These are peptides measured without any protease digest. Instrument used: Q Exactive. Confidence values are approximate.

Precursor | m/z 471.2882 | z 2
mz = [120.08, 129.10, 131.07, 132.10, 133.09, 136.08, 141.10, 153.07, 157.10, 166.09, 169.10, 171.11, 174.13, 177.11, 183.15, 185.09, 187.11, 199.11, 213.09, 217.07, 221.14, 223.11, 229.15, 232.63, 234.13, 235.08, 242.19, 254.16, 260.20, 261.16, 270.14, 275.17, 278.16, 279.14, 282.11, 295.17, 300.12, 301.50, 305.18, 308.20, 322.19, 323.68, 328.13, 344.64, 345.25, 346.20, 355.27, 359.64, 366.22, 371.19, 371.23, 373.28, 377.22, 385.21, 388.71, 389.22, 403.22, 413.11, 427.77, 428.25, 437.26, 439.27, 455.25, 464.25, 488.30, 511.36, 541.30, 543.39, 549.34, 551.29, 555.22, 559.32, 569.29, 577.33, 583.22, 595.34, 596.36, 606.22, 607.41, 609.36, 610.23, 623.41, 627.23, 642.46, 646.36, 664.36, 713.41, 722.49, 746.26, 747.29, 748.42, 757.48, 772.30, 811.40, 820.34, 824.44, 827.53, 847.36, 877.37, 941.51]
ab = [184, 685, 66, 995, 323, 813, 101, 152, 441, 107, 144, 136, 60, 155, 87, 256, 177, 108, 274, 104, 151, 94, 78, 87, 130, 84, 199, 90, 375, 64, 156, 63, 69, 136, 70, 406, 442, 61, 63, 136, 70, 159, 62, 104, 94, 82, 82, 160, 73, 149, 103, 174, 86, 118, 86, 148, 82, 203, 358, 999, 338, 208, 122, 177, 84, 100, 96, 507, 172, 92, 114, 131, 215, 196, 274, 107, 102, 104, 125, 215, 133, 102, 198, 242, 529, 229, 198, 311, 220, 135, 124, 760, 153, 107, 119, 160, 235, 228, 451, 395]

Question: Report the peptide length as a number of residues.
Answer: Number of residues: 9.

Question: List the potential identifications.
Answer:
- SPDVGLLKL (prob. 99%)

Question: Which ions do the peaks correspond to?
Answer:
m/z 132.10: y1
m/z 157.10: a2
m/z 185.09: b2
m/z 242.19: y2-H2O
m/z 260.20: y2
m/z 282.11: b3-H2O
m/z 300.12: b3
m/z 355.27: y3-H2O
m/z 373.28: y3
m/z 385.21: int(DVGL)
m/z 427.77: y8^2
m/z 541.30: a6
m/z 543.39: y5
m/z 551.29: b6-H2O
m/z 569.29: b6
m/z 595.34: int(PDVGLL)
m/z 642.46: y6
m/z 664.36: b7-H2O
m/z 757.48: y7
Probable co-eluting peptide: TPAPPLSM[+15.9949]L (2+), giving b2 199.11, b3 270.14, y2 279.14, b5 464.25, b6 577.33, b8 811.40